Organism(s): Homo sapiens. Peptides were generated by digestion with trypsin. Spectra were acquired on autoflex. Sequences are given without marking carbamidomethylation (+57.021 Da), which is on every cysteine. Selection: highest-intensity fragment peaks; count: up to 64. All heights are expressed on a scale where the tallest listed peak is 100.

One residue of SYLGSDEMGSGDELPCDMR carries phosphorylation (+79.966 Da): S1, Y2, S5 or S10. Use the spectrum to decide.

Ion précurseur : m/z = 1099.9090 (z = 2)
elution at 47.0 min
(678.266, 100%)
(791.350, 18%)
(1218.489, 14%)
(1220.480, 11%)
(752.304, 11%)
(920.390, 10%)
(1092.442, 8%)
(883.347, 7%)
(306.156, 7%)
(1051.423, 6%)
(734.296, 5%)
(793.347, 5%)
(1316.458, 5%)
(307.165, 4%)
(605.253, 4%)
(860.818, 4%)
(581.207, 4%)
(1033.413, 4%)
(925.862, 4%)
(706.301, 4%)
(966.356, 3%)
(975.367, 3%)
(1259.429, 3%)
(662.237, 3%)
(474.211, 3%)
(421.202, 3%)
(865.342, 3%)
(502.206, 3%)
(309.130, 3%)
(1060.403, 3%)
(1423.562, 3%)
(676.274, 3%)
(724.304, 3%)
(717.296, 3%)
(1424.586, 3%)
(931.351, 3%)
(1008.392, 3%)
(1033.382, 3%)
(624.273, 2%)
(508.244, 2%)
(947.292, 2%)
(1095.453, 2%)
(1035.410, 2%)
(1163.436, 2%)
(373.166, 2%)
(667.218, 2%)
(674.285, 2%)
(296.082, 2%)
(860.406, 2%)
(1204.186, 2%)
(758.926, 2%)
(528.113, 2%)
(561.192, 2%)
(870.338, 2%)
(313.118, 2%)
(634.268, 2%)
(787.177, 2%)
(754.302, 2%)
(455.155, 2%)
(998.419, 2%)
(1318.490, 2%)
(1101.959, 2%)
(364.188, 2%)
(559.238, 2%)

For b7 at 752.304, b8 at 883.347 and y11 at 1316.458, S10 gives a match and placement on S5 gives none. Fits S10, not Y2: b7 at 752.304, b8 at 883.347 and y11 at 1316.458. Judged by b7 at 752.304, b8 at 883.347 and y11 at 1316.458, the fit is to S10 and not to S1. S10 carries the modification: SYLGSDEMGS(+79.97)GDELPCDMR.

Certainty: 99%
Assignments:
306.156	y2
364.188	b3
421.202	b4
508.244	b5
581.207	y4
605.253	b6-H2O
678.266	y5
734.296	b7-H2O
752.304	b7
791.350	y6
865.342	b8-H2O
883.347	b8
920.390	y7
925.862	y17-H3PO4^2+
966.356	y17-NH3^2+
1035.410	y8
1092.442	y9
1218.489	y11-H3PO4
1259.429	y10
1316.458	y11
1423.562	b14-H3PO4